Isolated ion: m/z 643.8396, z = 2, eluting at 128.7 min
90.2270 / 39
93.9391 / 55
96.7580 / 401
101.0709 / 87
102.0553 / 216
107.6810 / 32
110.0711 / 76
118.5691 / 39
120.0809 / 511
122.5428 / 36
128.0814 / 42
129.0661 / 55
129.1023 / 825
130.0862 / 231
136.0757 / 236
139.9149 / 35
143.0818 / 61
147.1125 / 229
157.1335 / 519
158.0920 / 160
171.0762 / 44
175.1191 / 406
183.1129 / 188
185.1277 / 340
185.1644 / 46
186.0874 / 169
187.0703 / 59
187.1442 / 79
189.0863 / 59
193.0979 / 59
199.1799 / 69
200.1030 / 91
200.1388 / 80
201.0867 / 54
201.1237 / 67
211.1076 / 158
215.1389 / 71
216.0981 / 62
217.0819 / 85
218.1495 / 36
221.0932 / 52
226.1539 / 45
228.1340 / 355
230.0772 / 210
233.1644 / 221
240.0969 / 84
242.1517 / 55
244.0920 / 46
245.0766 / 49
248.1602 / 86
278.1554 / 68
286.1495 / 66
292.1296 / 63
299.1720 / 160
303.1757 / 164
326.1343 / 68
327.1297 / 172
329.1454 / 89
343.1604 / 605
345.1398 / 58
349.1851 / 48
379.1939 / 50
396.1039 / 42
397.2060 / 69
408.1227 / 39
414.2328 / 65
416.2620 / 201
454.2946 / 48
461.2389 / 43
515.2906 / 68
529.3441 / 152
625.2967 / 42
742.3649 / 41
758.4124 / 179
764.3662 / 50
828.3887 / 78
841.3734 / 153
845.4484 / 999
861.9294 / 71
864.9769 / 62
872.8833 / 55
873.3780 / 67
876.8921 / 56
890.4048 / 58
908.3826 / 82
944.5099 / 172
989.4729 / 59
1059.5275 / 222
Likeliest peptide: INDVSNDLIQR (confidence 0.99)
Chemical formula: C53H91N17O20
Precursor error: +1.6 ppm
Backbone bonds with an ion: 8 of 10
Protein: Cholesterol side-chain cleavage enzyme, mitochondrial (TRIADDRAFT_34441, B3SEB9)
Position in protein: 95-105
Neutral mass: 1285.665 Da
Matched peaks: 101.0709 -> Q immonium; 158.0920 -> y1-17; 175.1191 -> y1; 200.1388 -> a2; 211.1076 -> b2-17; 228.1340 -> b2; 286.1495 -> y2-17; 303.1757 -> y2; 326.1343 -> b3-17; 329.1454 -> internal-NDV; 343.1604 -> b3; 416.2620 -> y3; 529.3441 -> y4; 625.2967 -> b6-18; 758.4124 -> y6; 845.4484 -> y7; 944.5099 -> y8; 1059.5275 -> y9

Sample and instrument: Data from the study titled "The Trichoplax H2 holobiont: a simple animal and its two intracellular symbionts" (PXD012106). Sample organism: Trichoplax sp. H2. Sample conditions: material: whole animals. Protease used: trypsin. MS instrument: Q Exactive | fragmentation: HCD.